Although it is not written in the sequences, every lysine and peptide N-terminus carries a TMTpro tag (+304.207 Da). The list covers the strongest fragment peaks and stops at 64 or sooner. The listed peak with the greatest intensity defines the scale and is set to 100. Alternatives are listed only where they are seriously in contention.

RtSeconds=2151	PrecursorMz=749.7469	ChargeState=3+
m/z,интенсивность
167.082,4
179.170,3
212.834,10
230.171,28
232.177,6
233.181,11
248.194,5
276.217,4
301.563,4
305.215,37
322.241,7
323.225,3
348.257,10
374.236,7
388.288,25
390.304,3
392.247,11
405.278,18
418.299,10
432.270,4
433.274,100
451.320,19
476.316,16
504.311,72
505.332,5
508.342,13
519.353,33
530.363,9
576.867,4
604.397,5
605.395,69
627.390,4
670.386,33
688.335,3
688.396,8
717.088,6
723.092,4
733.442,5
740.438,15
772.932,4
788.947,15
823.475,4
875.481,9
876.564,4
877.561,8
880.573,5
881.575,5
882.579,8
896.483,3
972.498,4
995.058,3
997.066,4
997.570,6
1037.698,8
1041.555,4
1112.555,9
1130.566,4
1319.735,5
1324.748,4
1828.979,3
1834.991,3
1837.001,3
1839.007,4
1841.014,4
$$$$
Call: QAPS[Phospho]PETDKPGK
Match confidence: 0.99
Modified residues: phosphorylation on S4 | Formula: C77[13C]21H163N18[15N]6O32P | Error: +2.6 ppm | Bonds covered: 9 of 11 | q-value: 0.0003 | Protein's organism: Mus musculus | Neutral mass: 2246.219 Da | Order not shown by the fragments: P3-S4, P5-E6
Ions assigned: {"305.215": "intact tag", "405.278": "a1", "433.274": "b1", "451.320": "y1", "476.316": "a2", "504.311": "b2", "508.342": "y2", "519.353": "y4 2+", "530.363": "int. KP", "576.867": "y5 2+", "605.395": "y3", "627.390": "y6 2+", "670.386": "b4-H3PO4", "717.088": "parent-H3PO4 3+", "740.438": "y8 2+", "772.932": "b9-H3PO4 2+", "823.475": "y10-H3PO4 2+", "875.481": "int. PETDK", "896.483": "b6-H3PO4", "1037.698": "y4", "1112.555": "b8-H3PO4"}

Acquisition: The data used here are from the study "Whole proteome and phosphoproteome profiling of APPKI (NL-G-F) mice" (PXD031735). Species: Mus musculus. Experimental condition: material: brain. Cleaved with trypsin. Instrument: Q Exactive HF (fragmentation by HCD).